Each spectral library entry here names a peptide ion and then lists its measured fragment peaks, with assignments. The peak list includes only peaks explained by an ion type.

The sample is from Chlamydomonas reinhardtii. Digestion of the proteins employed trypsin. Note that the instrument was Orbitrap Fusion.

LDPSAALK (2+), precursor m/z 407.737
129.102; 204 = y1-H2O,
130.086; 134 = y1-NH3,
147.113; 229 = y1,
201.123; 311 = a2,
229.118; 338 = b2,
230.113; 97 = int. SAA,
242.186; 96 = y2-H2O,
260.196; 114 = y2,
293.681; 984 = y6++,
327.166; 386 = int. PSAA,
331.234; 222 = y3,
402.271; 129 = y4,
440.249; 105 = int. PSAAL,
489.303; 400 = y5,
586.355; 999 = y6
Probability correct: 99%

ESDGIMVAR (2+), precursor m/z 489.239
175.119; 334 = y1,
199.071; 158 = b2-H2O,
217.081; 127 = b2,
246.156; 358 = y2,
345.224; 174 = y3,
371.119; 294 = b4-H2O,
476.264; 999 = y4,
484.203; 176 = b5-H2O,
646.371; 343 = y6,
761.397; 257 = y7,
848.429; 141 = y8
Probability correct: 99%

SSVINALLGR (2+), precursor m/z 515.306
147.076; 62 = a2,
175.071; 72 = b2,
228.134; 98 = int. IN,
232.140; 190 = y2,
256.129; 466 = b3-H2O,
274.139; 145 = b3,
299.171; 76 = int. INA,
345.224; 113 = y3,
458.308; 236 = y4,
529.346; 220 = y5,
626.361; 71 = y6-NH3,
643.388; 999 = y6,
756.473; 792 = y7,
855.541; 181 = y8
Probability correct: 99%

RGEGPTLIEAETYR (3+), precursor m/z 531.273
136.076; 87 = Imm-Y,
155.082; 36 = int. GP,
157.108; 39 = y1-H2O,
175.119; 88 = y1,
215.139; 93 = int. TL,
243.134; 63 = int. IE,
290.645; 70 = b6-H2O++,
321.156; 40 = y2-NH3,
338.182; 91 = y2,
347.187; 134 = b7-H2O++,
356.192; 59 = b7++,
400.194; 110 = b4,
412.735; 48 = b8++,
439.230; 162 = y3,
441.222; 80 = y7++,
477.255; 45 = b9++,
568.272; 228 = y4,
580.283; 202 = b6-H2O,
598.294; 357 = b6,
639.309; 546 = y5,
683.383; 355 = a7,
693.368; 63 = b7-H2O,
711.378; 999 = b7,
750.341; 119 = y6-H2O,
768.352; 845 = y6,
796.467; 49 = a8,
824.462; 163 = b8,
881.437; 263 = y7,
953.505; 36 = b9
Probability correct: 99%